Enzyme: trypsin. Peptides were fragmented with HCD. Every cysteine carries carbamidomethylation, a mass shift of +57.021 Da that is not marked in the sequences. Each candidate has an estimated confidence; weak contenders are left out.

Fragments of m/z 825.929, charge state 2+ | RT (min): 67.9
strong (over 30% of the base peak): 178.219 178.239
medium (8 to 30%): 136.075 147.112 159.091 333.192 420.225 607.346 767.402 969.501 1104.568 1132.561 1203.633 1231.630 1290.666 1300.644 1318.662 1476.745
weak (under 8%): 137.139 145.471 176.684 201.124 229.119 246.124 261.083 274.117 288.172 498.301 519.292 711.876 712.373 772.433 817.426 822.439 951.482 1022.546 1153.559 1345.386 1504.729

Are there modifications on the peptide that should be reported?
Modifications to report: none.

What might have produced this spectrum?
VELRPGDTTYVSWK (prob. 99%)

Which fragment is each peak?
136.08 imm. Y | 147.11 y1 | 159.09 imm. W | 201.12 a2 | 229.12 b2 | 246.12 internal SW-CO | 274.12 internal SW | 333.19 y2 | 420.23 y3 | 498.30 b4 | 519.29 y4 | 711.88 y12++ | 712.37 y12++ isotope | 767.40 b7 | 951.48 b9-H2O | 969.50 b9 | 1104.57 a10 | 1132.56 b10 | 1153.56 y10 | 1203.63 a11 | 1231.63 b11 | 1290.67 a12 | 1300.64 b12-H2O | 1318.66 b12 | 1476.75 a13 | 1504.73 b13